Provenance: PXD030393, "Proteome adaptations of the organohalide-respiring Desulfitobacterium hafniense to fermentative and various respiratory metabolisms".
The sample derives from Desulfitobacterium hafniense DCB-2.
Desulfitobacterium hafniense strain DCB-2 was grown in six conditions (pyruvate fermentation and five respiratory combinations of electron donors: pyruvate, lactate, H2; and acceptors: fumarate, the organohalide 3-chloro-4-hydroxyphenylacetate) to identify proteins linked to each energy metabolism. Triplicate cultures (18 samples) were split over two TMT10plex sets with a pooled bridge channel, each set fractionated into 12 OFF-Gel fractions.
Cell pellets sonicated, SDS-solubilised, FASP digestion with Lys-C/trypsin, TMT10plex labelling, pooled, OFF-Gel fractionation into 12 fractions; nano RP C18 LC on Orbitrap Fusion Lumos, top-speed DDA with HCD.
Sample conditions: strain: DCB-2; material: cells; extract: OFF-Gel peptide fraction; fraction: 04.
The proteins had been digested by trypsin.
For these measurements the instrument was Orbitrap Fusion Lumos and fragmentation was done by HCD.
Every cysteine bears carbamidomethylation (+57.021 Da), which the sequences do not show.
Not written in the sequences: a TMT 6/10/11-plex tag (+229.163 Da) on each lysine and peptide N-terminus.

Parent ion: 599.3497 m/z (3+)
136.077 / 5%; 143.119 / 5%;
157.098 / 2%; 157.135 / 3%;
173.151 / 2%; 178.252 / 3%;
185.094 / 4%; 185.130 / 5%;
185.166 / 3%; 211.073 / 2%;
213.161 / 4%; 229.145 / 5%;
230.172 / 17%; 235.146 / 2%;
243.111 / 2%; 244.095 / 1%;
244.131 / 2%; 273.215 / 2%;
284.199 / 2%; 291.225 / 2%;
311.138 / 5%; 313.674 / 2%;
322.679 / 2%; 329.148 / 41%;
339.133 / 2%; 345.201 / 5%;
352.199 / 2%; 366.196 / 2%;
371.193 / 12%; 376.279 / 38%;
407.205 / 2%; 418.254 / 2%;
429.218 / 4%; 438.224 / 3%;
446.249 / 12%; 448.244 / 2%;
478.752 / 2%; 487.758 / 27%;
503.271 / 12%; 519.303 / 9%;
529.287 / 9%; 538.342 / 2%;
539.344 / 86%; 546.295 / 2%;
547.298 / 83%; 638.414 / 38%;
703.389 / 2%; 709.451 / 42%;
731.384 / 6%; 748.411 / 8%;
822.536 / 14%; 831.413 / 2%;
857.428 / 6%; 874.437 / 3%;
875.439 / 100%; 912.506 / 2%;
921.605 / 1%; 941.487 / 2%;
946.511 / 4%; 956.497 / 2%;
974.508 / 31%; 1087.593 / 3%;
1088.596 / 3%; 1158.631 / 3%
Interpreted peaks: no assignments
Interpretation: unknown
Observed mass: 1795.027 Da